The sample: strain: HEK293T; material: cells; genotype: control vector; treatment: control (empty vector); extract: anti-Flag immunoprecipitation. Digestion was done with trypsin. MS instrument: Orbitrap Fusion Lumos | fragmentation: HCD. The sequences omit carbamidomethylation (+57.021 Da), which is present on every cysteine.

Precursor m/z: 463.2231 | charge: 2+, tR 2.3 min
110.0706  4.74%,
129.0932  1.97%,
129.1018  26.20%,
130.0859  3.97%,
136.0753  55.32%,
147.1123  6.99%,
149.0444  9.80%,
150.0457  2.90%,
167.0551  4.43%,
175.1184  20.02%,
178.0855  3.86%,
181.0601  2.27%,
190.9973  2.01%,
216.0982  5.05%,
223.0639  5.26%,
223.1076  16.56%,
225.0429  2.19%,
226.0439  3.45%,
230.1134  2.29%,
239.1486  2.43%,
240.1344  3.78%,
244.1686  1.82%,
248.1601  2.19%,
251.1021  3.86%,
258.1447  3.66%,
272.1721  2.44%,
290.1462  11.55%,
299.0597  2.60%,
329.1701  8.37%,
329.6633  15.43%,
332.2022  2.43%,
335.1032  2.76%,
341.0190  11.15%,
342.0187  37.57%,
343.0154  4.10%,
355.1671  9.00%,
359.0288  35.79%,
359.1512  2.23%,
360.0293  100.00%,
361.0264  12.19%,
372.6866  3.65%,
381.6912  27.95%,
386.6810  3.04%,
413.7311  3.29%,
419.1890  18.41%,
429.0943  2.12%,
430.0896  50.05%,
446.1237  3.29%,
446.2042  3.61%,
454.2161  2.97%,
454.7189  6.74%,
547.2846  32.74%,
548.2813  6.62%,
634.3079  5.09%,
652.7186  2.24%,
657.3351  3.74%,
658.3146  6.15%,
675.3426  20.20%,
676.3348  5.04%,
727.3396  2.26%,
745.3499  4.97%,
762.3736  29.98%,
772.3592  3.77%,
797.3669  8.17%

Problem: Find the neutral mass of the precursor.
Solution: 924.432 Da, where the mass equals 2 times (m/z − 1.00728).

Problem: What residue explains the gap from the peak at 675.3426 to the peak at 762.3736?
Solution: The step is 87.0310; serine (S) has residue mass 87.0320 and matches it.

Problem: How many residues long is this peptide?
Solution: Length: 7 residues.

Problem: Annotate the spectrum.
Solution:
175.12  y(1) +R
290.15  y(2) +D
419.19  y(3) +E
547.28  y(4) +K
675.34  y(5) +Q
762.37  y(6) +S
381.69  y(6)^2
251.10  b(2) +YS
657.34  y(5)-H2O
658.31  y(5)-NH3
329.17  y(5)-H2O^2
329.66  y(5)-NH3^2
745.35  y(6)-NH3
372.69  y(6)-H2O^2
223.11  a(2)
454.22  prec-H2O^2
136.08  imm. Y

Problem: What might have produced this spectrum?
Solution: YSQKEDR (prob. 99%)

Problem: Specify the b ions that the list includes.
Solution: b2.

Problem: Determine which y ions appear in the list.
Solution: y1, y2, y3, y4, y5 and y6.

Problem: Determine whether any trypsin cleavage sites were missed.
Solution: Missed cleavage count: 1; located after K4.

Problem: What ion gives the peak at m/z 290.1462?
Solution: The peak at m/z 290.1462 is assigned to y(2), which represents the last 2 residues (DR), charge 1+.